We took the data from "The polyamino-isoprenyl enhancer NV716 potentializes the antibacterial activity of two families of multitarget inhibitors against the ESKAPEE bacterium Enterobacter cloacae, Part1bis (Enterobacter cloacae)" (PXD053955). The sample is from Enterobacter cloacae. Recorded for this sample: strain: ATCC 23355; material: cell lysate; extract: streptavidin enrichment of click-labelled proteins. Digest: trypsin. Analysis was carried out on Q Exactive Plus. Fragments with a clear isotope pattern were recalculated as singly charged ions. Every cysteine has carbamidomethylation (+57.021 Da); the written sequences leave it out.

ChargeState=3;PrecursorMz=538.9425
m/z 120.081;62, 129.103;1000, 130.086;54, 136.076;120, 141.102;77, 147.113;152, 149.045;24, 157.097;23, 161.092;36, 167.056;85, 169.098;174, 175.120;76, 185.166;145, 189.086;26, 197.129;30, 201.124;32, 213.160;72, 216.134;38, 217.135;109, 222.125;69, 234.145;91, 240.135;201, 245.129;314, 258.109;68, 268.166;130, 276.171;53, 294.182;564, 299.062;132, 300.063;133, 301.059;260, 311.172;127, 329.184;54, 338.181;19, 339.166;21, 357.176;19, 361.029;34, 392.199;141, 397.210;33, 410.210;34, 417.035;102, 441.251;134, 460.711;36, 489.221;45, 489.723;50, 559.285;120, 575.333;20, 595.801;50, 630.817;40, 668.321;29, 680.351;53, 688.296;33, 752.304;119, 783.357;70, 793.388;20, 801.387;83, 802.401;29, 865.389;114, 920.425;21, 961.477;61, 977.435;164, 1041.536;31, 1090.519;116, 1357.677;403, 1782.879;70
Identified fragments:
- y(1) +K, 147.113
- y(2) +S, 234.145
- y(3) +Y, 397.210
- y(6) +EAA, 668.321
- y(7) +D, 783.357
- y(8)^2 +H, 460.711
- y(9) +G, 977.435
- y(9)^2, 489.221
- y(10) +L, 1090.519
- y(12)^2 +AV, 630.817
- y(13) +P, 1357.677
- y(1)-H2O, 129.103
- y(1)-NH3, 130.086
- y(2)-H2O, 216.134
- b(2)-H2O, 240.135
- b(3)-H2O^2, 169.098
- int PAV, 268.166
- int PAVLGH, 575.333
- imm(Y), 136.076
- y(9)^2 iso1, 489.723
Ranked matches:
  EKPAVLGHDEAAYSK (0.99)
Modifications: none
Formula: C71H111N19O24
Precursor mass error: +0.5 ppm
Explained intensity: 43%
Source protein: Peptidoglycan-associated lipoprotein (pal, A0A0A6HGY3)
Protein's organism: Enterobacter cloacae
Measured neutral mass: 1613.806 Da